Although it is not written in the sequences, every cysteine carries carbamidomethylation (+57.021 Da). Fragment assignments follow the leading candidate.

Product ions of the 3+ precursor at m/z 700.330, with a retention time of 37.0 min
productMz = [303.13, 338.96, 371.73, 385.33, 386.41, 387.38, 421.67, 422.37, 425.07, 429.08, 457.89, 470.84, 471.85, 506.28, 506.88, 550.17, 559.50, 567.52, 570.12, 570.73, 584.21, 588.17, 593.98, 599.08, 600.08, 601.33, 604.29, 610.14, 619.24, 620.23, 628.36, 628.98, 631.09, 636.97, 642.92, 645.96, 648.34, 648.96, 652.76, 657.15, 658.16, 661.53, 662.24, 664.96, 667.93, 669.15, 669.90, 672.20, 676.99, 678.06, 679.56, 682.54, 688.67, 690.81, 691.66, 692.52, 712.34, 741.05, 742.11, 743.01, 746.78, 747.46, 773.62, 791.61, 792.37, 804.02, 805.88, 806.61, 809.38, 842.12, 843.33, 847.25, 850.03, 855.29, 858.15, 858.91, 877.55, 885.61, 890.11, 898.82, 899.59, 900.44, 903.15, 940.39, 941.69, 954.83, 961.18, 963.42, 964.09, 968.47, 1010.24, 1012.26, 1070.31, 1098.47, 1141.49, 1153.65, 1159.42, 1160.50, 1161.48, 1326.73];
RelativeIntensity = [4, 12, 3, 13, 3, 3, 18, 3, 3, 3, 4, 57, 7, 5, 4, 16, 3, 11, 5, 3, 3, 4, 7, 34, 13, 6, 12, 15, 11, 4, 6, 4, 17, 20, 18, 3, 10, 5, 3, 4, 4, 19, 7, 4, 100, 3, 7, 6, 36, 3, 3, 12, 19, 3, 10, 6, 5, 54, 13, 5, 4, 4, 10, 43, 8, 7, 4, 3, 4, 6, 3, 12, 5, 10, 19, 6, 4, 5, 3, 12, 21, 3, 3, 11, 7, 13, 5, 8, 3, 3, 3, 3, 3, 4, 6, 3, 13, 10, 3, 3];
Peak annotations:
* 303.13 = y2
* 599.08 = y9++
* 648.34 = a5
* 676.99 = y10++
* 712.34 = y11++
* 747.46 = b6
* 898.82 = b14++
* 963.42 = b15++
Assignment: AFYFM(ox)ARALQNFCCKR
Match probability: 80%
Other candidates: something else 20%
Neutral mass: 2097.968 Da

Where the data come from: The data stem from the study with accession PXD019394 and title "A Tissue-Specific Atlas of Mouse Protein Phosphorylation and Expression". The sample was taken from Mus musculus. Sample details: run type: fraction series; material: testis; extract: phosphopeptides, SCX-IMAC enrichment; fraction: 7. The proteins were cleaved with trypsin. The peptide ions were fragmented by CID; the mass spectrometer was LTQ Orbitrap. Fragment masses are of low resolution, good to about 0.5 m/z.